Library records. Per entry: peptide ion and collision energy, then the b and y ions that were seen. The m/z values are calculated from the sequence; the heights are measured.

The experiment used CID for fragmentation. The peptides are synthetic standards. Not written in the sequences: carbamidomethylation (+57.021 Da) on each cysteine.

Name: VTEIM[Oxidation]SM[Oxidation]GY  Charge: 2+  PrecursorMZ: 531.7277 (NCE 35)
182.08 32 y1
201.12 4 b2
239.10 22 y2
330.17 8 b3
386.14 11 y3
443.25 24 b4
473.17 100 y4
590.29 75 b5
620.21 41 y5
677.32 4 b6
733.29 12 y6
824.35 31 b7
862.33 6 y7
881.37 45 b8
963.38 1 y8

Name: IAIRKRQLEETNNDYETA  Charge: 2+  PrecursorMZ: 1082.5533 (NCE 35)
454.31 1 b4
483.21 1 y4
554.85 4 b9 2+
582.41 2 b5
619.37 4 b10 2+
712.28 1 y6
726.92 3 b12 2+
738.51 2 b6
826.32 1 y7
841.45 100 b14 2+
866.57 3 b7
922.98 1 b15 2+
927.37 1 y8
933.95 1 y15 2+
979.65 5 b8
987.51 17 b16 2+
990.49 2 y16 2+
1026.01 1 y17 2+
1038.03 4 b17 2+
1108.69 5 b9
1237.74 3 b10
1298.54 1 y11
1338.79 1 b11
1582.70 1 y13
1681.90 1 b14
1710.79 2 y14

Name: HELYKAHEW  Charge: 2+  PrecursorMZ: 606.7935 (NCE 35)
205.10 67 y1
267.11 31 b2
272.13 12 b4 2+
334.14 11 y2
380.19 8 b3
417.20 38 y6 2+
440.23 4 b7 2+
471.20 10 y3
504.75 100 b8 2+
538.26 39 y8 2+
542.24 65 y4
543.26 27 b4
670.33 23 y5
671.35 16 b5
833.39 8 y6
879.45 17 b7
946.48 83 y7
1008.49 78 b8
1075.52 3 y8

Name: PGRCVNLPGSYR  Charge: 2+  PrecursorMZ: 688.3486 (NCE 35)
311.18 13 b3
338.18 7 y2
399.21 5 b7 2+
425.21 15 y3
453.25 3 y8 2+
471.21 11 b4
482.24 30 y4
533.26 20 y9 2+
570.28 7 b5
579.29 100 y5
601.29 8 b11 2+
611.31 20 y10 2+
639.82 21 y11 2+
684.32 3 b6
692.37 5 y6
797.41 73 b7
806.42 29 y7
894.46 3 b8
905.48 28 y8
951.48 10 b9
1038.51 10 b10
1065.51 41 y9
1201.58 21 b11

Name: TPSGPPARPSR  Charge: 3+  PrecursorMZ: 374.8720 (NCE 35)
175.12 6 y1
180.11 1 y3 2+
199.11 23 b2
258.16 1 y4 2+
262.15 1 y2
286.14 1 b3
343.16 3 b4
359.20 2 y3
382.71 1 b8 2+
390.73 16 y7 2+
419.24 28 y8 2+
462.75 100 y9 2+
474.75 1 b10 2+
511.28 27 y10 2+
537.27 1 b6
586.34 1 y5
608.30 1 b7
683.39 1 y6

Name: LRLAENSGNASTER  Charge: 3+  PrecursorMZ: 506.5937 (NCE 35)
175.12 10 y1
192.14 1 b3 2+
203.11 1 y3 2+
246.62 2 y4 2+
270.19 2 b2
282.14 1 y5 2+
292.18 1 b5 2+
304.16 7 y2
339.16 14 y6 2+
349.20 12 b6 2+
367.68 12 y7 2+
383.28 2 b3
392.72 25 b7 2+
405.21 31 y3
411.19 11 y8 2+
421.23 24 b8 2+
454.31 6 b4
468.21 41 y9 2+
478.25 74 b9 2+
492.24 100 y4
513.77 34 b10 2+
532.73 2 y10 2+
557.29 17 b11 2+
563.28 55 y5
583.36 17 b5
607.81 6 b12 2+
624.79 3 y12 2+
672.33 14 b13 2+
677.32 34 y6
697.40 10 b6
734.34 21 y7
784.43 16 b7
821.37 3 y8
841.45 13 b8
935.42 1 y9
955.50 2 b9
1026.53 1 b10

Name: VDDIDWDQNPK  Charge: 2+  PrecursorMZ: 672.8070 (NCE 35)
215.10 4 b2
244.17 9 y2
301.15 1 y5 2+
330.13 28 b3
358.21 9 y3
394.19 1 y6 2+
443.21 11 b4
451.70 1 y7 2+
486.27 13 y4
508.25 2 y8 2+
558.24 19 b5
565.76 6 y9 2+
601.29 42 y5
623.27 2 y10 2+
744.32 14 b6
787.37 46 y6
859.35 10 b7
902.40 100 y7
987.41 7 b8
1015.48 11 y8
1101.45 11 b9
1130.51 15 y9
1198.50 1 b10
1245.54 3 y10

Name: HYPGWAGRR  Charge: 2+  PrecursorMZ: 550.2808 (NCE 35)
175.12 13 y1
228.11 11 b4 2+
230.14 1 y4 2+
301.13 80 b2
321.15 1 b5 2+
323.18 1 y5 2+
331.22 1 y2
351.69 2 y6 2+
385.17 1 b7 2+
388.24 3 y3
398.18 2 b3
400.22 72 y7 2+
455.20 3 b4
459.28 5 y4
463.23 2 b8 2+
481.75 29 y8 2+
641.28 4 b5
645.36 3 y5
702.38 6 y6
712.32 4 b6
769.34 1 b7
799.43 100 y7
925.44 28 b8
962.50 3 y8

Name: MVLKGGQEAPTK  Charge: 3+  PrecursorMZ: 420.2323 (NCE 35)
147.11 1 y1
173.11 1 y3 2+
231.12 11 b2
248.16 1 y2
265.16 1 b5 2+
273.15 1 y5 2+
293.67 1 b6 2+
337.18 1 y6 2+
344.20 1 b3
345.21 3 y3
357.70 1 b7 2+
394.20 2 y8 2+
416.25 1 y4
457.74 1 b9 2+
458.25 3 y9 2+
472.30 1 b4
506.27 3 b10 2+
514.79 100 y10 2+
529.32 2 b5
545.29 2 y5
556.79 2 b11 2+
564.32 45 y11 2+
586.34 1 b6
673.35 1 y6
714.40 1 b7
730.37 1 y7
787.39 2 y8
843.44 1 b8
914.48 1 b9
915.49 1 y9

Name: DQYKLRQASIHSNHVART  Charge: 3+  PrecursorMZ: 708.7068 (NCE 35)
244.09 5 b2
268.13 1 b4 2+
276.17 1 y2
292.17 1 y5 2+
347.20 5 y3
349.19 1 y6 2+
392.71 4 y7 2+
402.72 2 b6 2+
407.16 1 b3
446.27 6 y4
461.24 16 y8 2+
502.27 2 b8 2+
517.78 4 y9 2+
535.25 2 b4
545.79 3 b9 2+
561.29 3 y10 2+
583.33 14 y5
596.81 4 y11 2+
602.33 5 b10 2+
660.84 4 y12 2+
670.86 100 b11 2+
697.37 59 y6
714.37 3 b12 2+
738.89 5 y13 2+
771.39 9 b13 2+
784.41 38 y7
795.43 16 y14 2+
804.44 2 b6
839.92 9 b14 2+
859.48 16 y15 2+
889.46 9 b15 2+
921.46 15 y8
924.98 3 b16 2+
932.49 8 b7
941.01 21 y16 2+
1003.03 3 b17 2+
1003.53 4 b8
1034.55 2 y9
1090.56 3 b9
1121.58 2 y10
1192.62 1 y11
1203.65 11 b10
1320.68 1 y12
1340.71 1 b11
1541.78 1 b13

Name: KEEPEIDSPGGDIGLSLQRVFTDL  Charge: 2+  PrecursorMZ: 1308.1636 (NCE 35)
387.19 2 b3
484.24 1 b4
495.24 1 y4
594.31 1 y5
613.28 4 b5
681.39 1 y12 2+
684.32 1 b13 2+
726.37 7 b6
750.41 5 y6
767.42 1 y14 2+
769.37 1 b15 2+
841.39 62 b7
844.45 2 y16 2+
869.43 2 b17 2+
878.47 5 y7
887.97 1 y17 2+
928.43 11 b8
933.46 1 b18 2+
945.48 1 y18 2+
991.56 6 y8
1002.03 1 y19 2+
1011.51 6 b19 2+
1025.48 2 b9
1061.04 6 b20 2+
1066.55 1 y20 2+
1078.59 18 y9
1082.50 2 b10
1115.07 28 y21 2+
1134.58 11 b21 2+
1139.52 2 b11
1185.10 8 b22 2+
1191.67 4 y10
1242.62 100 b23 2+
1248.69 23 y11
1254.55 42 b12
1361.78 60 y12
1367.63 7 b13
1424.65 1 b14
1476.81 4 y13
1533.83 4 y14
1537.74 6 b15
1590.85 12 y15
1624.77 2 b16
1687.90 36 y16
1737.85 2 b17
1774.93 70 y17
1865.91 2 b18
1889.96 14 y18

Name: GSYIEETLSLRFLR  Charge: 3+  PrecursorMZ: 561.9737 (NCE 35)
175.12 1 y1
218.14 1 y3 2+
288.20 1 y2
296.19 1 y4 2+
308.12 8 b3
352.73 3 y5 2+
396.25 12 y6 2+
421.21 11 b4
435.27 1 y3
452.79 6 y7 2+
503.31 11 y8 2+
550.25 11 b5
567.84 6 y9 2+
625.32 1 b11 2+
632.36 100 y10 2+
679.29 2 b6
688.90 72 y11 2+
698.86 1 b12 2+
704.46 1 y5
755.40 1 b13 2+
770.43 35 y12 2+
780.34 1 b7
791.49 1 y6
893.43 3 b8
904.57 1 y7
980.46 1 b9
1005.62 1 y8

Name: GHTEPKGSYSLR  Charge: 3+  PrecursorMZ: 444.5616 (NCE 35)
148.57 1 b3 2+
175.12 3 y1
188.12 1 y3 2+
195.09 41 b2
213.09 1 b4 2+
261.62 1 b5 2+
269.65 3 y4 2+
288.20 2 y2
296.14 5 b3
313.17 1 y5 2+
325.67 5 b6 2+
341.68 2 y6 2+
354.18 1 b7 2+
375.24 9 y3
397.69 3 b8 2+
405.73 8 y7 2+
425.18 45 b4
454.25 100 y8 2+
479.22 2 b9 2+
518.77 12 y9 2+
522.23 3 b5
538.30 13 y4
569.30 68 y10 2+
579.28 1 b11 2+
625.33 9 y5
637.83 1 y11 2+
650.33 4 b6
682.35 54 y6
707.35 1 b7
794.38 1 b8
810.45 2 y7
907.50 3 y8
957.44 1 b9
1044.47 1 b10
1137.59 1 y10